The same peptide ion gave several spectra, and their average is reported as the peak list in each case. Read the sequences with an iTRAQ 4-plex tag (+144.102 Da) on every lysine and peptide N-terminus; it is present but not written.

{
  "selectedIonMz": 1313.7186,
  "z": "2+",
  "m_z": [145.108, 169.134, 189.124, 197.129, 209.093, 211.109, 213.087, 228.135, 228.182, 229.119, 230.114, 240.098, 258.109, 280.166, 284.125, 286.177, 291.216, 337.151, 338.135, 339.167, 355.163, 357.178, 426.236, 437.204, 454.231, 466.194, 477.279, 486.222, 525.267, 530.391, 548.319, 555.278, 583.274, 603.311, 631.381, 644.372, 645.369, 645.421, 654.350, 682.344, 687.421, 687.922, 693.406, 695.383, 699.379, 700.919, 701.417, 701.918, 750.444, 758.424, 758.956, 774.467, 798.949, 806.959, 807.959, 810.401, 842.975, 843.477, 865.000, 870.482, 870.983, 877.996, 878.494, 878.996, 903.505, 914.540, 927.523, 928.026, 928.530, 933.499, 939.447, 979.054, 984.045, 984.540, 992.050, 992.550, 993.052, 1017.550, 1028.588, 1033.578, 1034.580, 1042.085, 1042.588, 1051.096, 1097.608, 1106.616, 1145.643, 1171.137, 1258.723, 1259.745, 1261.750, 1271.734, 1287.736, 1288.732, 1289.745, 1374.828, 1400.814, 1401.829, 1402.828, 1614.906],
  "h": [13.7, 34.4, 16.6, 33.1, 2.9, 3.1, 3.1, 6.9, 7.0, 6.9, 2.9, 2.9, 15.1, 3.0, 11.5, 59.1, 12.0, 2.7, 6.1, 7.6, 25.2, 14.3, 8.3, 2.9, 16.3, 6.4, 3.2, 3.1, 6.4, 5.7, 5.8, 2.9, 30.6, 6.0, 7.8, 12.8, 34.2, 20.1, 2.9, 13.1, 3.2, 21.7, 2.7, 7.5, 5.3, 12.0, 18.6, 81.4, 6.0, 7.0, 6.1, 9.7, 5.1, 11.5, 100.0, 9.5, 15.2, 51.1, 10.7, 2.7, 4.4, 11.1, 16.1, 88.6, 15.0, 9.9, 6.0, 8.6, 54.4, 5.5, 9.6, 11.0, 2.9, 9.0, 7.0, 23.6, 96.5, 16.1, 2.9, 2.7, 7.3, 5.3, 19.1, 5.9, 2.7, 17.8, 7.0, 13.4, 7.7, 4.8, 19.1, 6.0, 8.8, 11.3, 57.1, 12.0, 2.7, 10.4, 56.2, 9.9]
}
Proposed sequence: LKDEENKIPDAAVEVQEPVA
Reliability: very strong
Modifications: only the fixed ones
Monoisotopic mass: 2625.4227 Da
Intensity explained: 65%
Bonds covered: 16 of 19
Identified fragments: 189.124 y2 | 286.177 y3 | 530.391 b2 | 645.421 b3 | 774.467 b4 | 903.505 b5 | 1017.550 b6 | 1289.745 b7 | 1402.828 b8 | 1614.906 b10 | 807.959 b10++ | 843.477 b11++ | 878.996 b12++ | 928.530 b13++ | 993.052 b14++ | 1042.588 b15++ | 1106.616 b16++ | 1171.137 b17++ | 525.267 y5-H2O | 1271.734 b7-H2O | 798.949 b10-H2O++ | 984.045 b14-H2O++ | 984.540 b14-NH3++ | 1033.578 b15-H2O++ | 1097.608 b16-H2O++ | 1261.750 a7 | 1374.828 a8 | 169.134 internal PV-CO | 197.129 internal PV | 211.109 internal VE-H2O | 213.087 internal PD | 228.135 internal VQ | 229.119 internal VE | 230.114 internal QE-CO | 240.098 internal QE-H2O | 258.109 internal QE | 284.125 internal PDA | 337.151 internal QEP-H2O | 339.167 internal EVQ-H2O | 355.163 internal QEP | 357.178 internal EVQ | 454.231 internal VQEP | 486.222 internal EVQE | 583.274 internal PDAAVE | 145.108 whole tag

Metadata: Sample species: Plasmodium falciparum. For these spectra the fragmentation method was HCD.